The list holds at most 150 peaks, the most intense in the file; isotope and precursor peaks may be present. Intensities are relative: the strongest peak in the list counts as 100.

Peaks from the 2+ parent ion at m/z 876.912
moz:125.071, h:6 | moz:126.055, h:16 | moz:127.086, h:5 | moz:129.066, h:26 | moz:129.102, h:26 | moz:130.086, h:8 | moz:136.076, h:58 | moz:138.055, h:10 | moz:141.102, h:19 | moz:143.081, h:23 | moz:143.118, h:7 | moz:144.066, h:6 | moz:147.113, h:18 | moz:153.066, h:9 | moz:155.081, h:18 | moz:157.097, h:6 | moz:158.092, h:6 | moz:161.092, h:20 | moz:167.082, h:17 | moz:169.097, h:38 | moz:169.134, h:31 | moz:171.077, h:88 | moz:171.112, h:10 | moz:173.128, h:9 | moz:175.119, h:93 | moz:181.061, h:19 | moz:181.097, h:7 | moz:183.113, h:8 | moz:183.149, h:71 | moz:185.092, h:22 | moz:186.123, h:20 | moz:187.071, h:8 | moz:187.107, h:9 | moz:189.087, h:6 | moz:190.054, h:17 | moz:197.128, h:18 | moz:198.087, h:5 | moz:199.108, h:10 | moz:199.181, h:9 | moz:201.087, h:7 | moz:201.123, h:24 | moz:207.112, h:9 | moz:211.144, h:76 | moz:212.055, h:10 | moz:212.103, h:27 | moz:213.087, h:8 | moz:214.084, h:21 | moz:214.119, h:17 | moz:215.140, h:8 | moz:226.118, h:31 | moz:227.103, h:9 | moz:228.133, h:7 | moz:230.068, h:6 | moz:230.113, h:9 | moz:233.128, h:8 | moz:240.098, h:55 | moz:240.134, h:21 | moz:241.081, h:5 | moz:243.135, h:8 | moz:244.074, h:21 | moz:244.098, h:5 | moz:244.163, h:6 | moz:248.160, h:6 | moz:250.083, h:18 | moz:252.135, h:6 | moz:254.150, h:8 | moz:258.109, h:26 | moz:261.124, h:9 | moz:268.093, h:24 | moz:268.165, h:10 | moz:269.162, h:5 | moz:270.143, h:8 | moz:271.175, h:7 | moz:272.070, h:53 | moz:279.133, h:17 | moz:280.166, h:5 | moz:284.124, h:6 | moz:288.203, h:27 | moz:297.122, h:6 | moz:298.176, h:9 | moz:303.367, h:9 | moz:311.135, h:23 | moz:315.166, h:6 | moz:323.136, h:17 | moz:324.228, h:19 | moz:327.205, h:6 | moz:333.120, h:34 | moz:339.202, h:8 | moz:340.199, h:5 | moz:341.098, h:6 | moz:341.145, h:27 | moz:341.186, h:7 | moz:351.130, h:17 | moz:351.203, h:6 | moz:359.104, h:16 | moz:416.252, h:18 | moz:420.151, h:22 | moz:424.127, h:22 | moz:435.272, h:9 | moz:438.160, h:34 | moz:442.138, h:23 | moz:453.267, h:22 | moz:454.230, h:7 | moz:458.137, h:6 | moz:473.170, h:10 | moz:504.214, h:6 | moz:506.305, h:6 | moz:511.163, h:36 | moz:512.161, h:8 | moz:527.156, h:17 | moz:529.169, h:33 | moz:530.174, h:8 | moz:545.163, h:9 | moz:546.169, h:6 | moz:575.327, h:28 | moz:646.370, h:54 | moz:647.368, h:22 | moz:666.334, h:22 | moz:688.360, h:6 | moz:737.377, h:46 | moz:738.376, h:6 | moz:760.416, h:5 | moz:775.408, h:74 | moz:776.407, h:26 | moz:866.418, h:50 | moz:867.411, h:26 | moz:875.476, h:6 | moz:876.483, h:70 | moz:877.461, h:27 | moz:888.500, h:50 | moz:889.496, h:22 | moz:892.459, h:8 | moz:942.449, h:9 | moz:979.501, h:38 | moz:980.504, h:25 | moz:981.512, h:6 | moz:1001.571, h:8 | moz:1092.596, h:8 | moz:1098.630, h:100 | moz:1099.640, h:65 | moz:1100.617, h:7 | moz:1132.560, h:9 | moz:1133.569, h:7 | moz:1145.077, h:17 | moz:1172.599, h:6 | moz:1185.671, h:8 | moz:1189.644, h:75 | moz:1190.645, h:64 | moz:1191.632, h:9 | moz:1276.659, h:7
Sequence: QC[+57.0215]STSPLLEAC[+57.0215]AFLR
How sure: secure
Mods: carbamidomethylation on C2 and carbamidomethylation on C11
Calculated monoisotopic mass: 1751.8335 Da
Explained intensity: 19%
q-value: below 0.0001
Protein: Lactotransferrin (LTF, A0ABI7ZH21)
Residues whose order the peaks leave open: Q1-T4
Identified fragments: [(158.092, "y_1-NH3"), (175.119, "y_1"), (271.175, "y_2-NH3"), (272.070, "b_2-NH3"), (288.203, "y_2"), (359.104, "b_3-NH3"), (435.272, "y_3"), (506.305, "y_4"), (666.334, "y_5"), (737.377, "y_6"), (738.376, "y_6 iso1"), (866.418, "y_7"), (979.501, "y_8"), (980.504, "y_8 iso1"), (981.512, "y_8 iso2"), (1092.596, "y_9"), (1172.599, "y_10-NH3"), (1189.644, "y_10"), (1190.645, "y_10 iso1"), (1276.659, "y_11")]

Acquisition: The sample was obtained from Felis catus. Conditions of this sample: material: brain tissue; health: healthy. Enzymatic digestion was performed using trypsin. Fragmentation by HCD; spectra measured on Q Exactive HF.